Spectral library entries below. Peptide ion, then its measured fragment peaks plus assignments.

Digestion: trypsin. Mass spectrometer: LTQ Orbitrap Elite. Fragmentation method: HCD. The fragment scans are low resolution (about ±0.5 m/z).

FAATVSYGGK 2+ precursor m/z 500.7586
101.08	15	?
120.05	100	?
129.13	22	y1-H2O
131.07	6	?
159.01	6	?
173.10	8	?
175.10	6	?
191.12	68	a2
192.11	6	?
199.20	5	?
200.17	6	?
201.11	6	b2-H2O
204.19	5	y2
216.12	10	?
219.10	59	b2
220.11	6	?
228.23	5	?
242.27	8	?
261.18	13	y3
271.15	10	?
290.12	9	b3
325.21	6	?
329.09	6	?
333.20	7	?
358.17	6	?
365.66	6	?
373.20	5	b4-H2O
382.52	7	?
388.27	6	?
419.18	6	?
424.29	11	y4
425.29	6	?
429.11	6	?
461.22	6	?
482.48	6	?
483.37	6	?
491.61	7	?
511.32	30	y5
512.28	6	y5 13C
518.32	24	?
519.27	6	?
544.33	11	?
610.39	20	y6
611.37	7	y6 13C
631.46	6	?
641.61	10	?
645.40	8	?
684.47	6	?
693.77	7	?
694.46	8	y7-NH3
702.47	21	?
703.43	8	?
711.46	32	y7
712.42	12	y7 13C
730.41	14	?
764.39	9	y8-H2O
782.48	81	y8
783.49	32	y8 13C
830.49	7	?
853.49	27	y9
854.44	10	?
869.58	5	?
930.56	17	?
931.53	8	?
Reliability: firm

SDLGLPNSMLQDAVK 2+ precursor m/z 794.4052
135.98	12	?
143.15	10	?
147.08	7	y1
171.04	13	?
175.04	5	a2
203.18	11	b2
204.04	8	?
211.16	5	?
229.11	7	?
265.14	6	?
271.27	10	?
284.18	6	?
286.07	23	?
287.15	6	?
298.21	5	b3-H2O
316.09	14	b3
317.17	6	?
327.25	6	?
345.09	8	?
355.11	15	b4-H2O
371.23	5	?
373.12	37	b4
374.39	6	?
383.07	8	?
384.21	9	?
419.10	6	?
432.18	8	y4
458.26	13	a5
474.46	5	?
486.29	19	b5
490.35	6	?
542.88	12	y10-H2O^2
549.70	6	?
551.97	38	y10^2
559.47	5	?
560.45	7	y5
561.50	6	?
641.64	6	?
644.56	7	?
664.19	5	?
672.47	6	?
673.53	20	y6
689.35	5	?
720.35	5	?
741.22	6	?
786.33	7	?
802.59	7	?
828.40	5	?
856.23	7	?
857.42	5	?
891.56	14	y8
892.66	10	y8 13C
943.51	6	?
951.58	5	?
956.44	8	?
992.39	22	?
1005.80	12	y9
1013.31	14	?
1045.23	12	?
1084.76	5	y10-H2O
1102.63	100	y10
1103.60	40	y10 13C
1214.59	8	?
1272.71	5	y12
Reliability: firm

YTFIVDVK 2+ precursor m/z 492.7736
119.16	3	?
120.16	22	F immonium
129.18	10	y1-H2O
130.14	5	?
136.11	100	?
137.11	5	?
147.16	16	y1
175.16	4	?
186.04	3	?
187.16	2	?
192.14	56	?
193.16	4	?
202.21	5	?
213.20	2	?
215.17	2	?
219.17	3	?
220.20	2	?
221.21	7	?
228.22	4	y2-H2O
230.19	4	?
231.23	2	?
233.23	14	?
237.14	71	a2
238.15	7	?
246.22	46	y2
247.13	20	?
248.14	2	?
249.18	7	?
261.18	14	?
262.15	2	?
265.17	26	b2
266.17	3	?
314.19	2	?
315.24	2	?
328.26	7	?
344.22	2	y3-NH3
360.46	5	?
361.25	18	y3
362.21	9	?
372.23	2	?
394.21	13	b3-H2O
395.12	3	b3-H2O 13C
399.27	3	?
412.19	4	b3
427.25	2	?
460.34	30	y4
461.28	10	y4 13C
462.27	2	?
475.29	20	?
476.24	4	?
483.74	3	?
497.31	2	a4
546.33	5	?
558.37	2	?
573.44	29	y5
574.38	11	y5 13C
576.32	5	?
720.52	84	y6
721.50	31	y6 13C
803.55	2	y7-H2O
821.53	32	y7
822.53	14	y7 13C
831.48	4	?
832.46	2	?
Reliability: firm

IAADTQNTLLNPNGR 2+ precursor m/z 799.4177
147.13	8	?
157.05	20	y1-H2O or a2
165.12	11	?
175.04	7	y1
185.12	35	b2
217.17	10	?
230.17	11	?
232.23	9	y2
256.08	13	b3
264.15	8	?
327.28	8	?
330.26	7	?
343.25	8	a4
371.13	16	b4
372.19	8	?
426.29	10	y4-NH3
443.26	100	y4
444.18	17	y4 13C
446.41	12	?
472.47	8	?
479.07	7	?
498.14	10	?
508.17	8	?
513.11	9	?
514.72	11	?
537.42	8	?
557.29	81	y5
558.24	26	y5 13C
571.30	13	?
584.01	9	?
607.41	7	?
608.25	7	?
670.40	67	y6
671.43	28	y6 13C
684.29	8	?
689.81	9	?
697.05	8	?
699.31	8	?
705.95	8	?
714.31	9	b7
727.31	10	?
734.36	8	?
735.36	9	?
766.89	12	?
767.57	12	?
770.41	7	?
782.70	14	?
783.41	25	y7
784.35	12	y7 13C
790.98	8	?
884.55	32	y8
885.45	20	y8 13C
928.55	8	b9
980.64	9	?
982.51	8	?
998.55	55	y9
999.68	19	y9 13C
1109.51	10	?
1126.73	12	y10
1127.69	15	?
1227.81	28	y11
1228.76	12	y11 13C
1342.88	20	?
1413.83	9	y13
Reliability: firm